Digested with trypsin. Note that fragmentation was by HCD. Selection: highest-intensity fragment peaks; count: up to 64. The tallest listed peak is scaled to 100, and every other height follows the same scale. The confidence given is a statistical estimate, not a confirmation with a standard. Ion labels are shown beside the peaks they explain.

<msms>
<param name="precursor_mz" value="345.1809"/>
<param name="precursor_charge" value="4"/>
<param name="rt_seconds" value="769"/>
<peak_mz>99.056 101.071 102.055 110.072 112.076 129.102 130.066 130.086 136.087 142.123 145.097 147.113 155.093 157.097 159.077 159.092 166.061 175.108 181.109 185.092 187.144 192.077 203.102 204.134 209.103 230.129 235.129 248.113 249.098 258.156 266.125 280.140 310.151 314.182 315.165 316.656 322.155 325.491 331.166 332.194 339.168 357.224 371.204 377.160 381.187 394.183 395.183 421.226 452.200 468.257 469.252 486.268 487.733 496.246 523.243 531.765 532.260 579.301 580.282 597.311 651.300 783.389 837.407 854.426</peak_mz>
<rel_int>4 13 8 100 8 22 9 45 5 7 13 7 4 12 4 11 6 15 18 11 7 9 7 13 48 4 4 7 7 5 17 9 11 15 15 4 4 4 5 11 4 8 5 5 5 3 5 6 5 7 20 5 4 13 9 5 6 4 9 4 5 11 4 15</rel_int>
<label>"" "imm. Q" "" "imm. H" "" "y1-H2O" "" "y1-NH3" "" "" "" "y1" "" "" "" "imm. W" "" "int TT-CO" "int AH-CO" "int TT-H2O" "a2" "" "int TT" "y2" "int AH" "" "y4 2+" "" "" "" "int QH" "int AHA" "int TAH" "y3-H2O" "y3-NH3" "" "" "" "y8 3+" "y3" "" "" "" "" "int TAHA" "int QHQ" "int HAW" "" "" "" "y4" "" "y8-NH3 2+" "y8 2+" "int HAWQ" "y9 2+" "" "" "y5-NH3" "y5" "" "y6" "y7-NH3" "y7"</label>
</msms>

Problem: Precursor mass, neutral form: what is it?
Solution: 1376.694 Da [(m/z − 1.00728) × 4].

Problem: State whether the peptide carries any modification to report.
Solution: The answer is no.

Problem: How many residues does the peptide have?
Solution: Number of residues: 12.

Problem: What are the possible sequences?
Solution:
#1 ITTAHAWQHQGK | secure

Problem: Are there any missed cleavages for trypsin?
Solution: Count: 0.

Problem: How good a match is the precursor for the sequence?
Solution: m/z calculated: 345.1810. Resulting error: -0.3 ppm.

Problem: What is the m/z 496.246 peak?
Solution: The peak at m/z 496.246 is y8 2+: the last 8 residues (HAWQHQGK), charge 2+.